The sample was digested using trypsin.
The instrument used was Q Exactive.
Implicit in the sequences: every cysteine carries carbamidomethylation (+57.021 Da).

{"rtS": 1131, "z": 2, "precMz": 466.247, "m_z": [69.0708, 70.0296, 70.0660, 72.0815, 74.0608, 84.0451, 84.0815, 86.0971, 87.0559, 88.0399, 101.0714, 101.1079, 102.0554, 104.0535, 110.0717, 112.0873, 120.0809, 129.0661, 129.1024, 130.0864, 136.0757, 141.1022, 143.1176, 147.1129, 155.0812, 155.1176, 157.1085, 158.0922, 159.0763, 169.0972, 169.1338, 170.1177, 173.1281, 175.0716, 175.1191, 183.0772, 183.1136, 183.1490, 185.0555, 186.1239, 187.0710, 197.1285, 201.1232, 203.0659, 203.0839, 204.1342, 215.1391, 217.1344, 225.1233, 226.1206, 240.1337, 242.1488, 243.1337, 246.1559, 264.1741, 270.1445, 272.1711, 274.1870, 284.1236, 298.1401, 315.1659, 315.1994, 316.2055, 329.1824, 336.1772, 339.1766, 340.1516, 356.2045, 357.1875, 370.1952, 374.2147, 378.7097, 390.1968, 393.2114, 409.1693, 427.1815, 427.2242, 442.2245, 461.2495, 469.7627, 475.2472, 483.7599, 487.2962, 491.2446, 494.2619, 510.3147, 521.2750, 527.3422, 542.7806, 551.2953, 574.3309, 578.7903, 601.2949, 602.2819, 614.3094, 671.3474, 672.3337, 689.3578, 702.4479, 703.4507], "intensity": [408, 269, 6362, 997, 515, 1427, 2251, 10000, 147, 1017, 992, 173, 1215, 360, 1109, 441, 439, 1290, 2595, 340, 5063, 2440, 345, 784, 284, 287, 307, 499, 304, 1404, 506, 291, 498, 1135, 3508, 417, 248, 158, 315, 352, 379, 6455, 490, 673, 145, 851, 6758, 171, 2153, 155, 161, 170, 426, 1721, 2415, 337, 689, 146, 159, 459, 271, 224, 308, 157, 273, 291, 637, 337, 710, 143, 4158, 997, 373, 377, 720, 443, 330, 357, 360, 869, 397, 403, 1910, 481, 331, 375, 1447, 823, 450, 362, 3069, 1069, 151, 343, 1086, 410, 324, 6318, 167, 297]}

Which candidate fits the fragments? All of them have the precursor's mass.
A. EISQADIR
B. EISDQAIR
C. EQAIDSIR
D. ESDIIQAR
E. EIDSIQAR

E

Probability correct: 99%
Matched peaks:
175.12 y1
246.16 y2
374.21 y3
487.30 y4
574.33 y5
689.36 y6
243.13 b2
157.11 y1-H2O
158.09 y1-NH3
356.20 y3-H2O
357.19 y3-NH3
671.35 y6-H2O
672.33 y6-NH3
336.18 y6-H2O²⁺
393.21 y7-NH3²⁺
225.12 b2-H2O
340.15 b3-H2O
427.18 b4-H2O
102.06 a1
215.14 a2
173.13 internal-SI-CO
175.07 internal-DS-CO
183.11 internal-SI-H2O
185.06 internal-DS-H2O
201.12 internal-SI
203.07 internal-DS
242.15 internal-IQ
329.18 internal-SIQ
84.05 imm. E-H2O
86.10 imm. L/I
88.04 imm. D
101.07 imm. Q
112.09 imm. R-NH3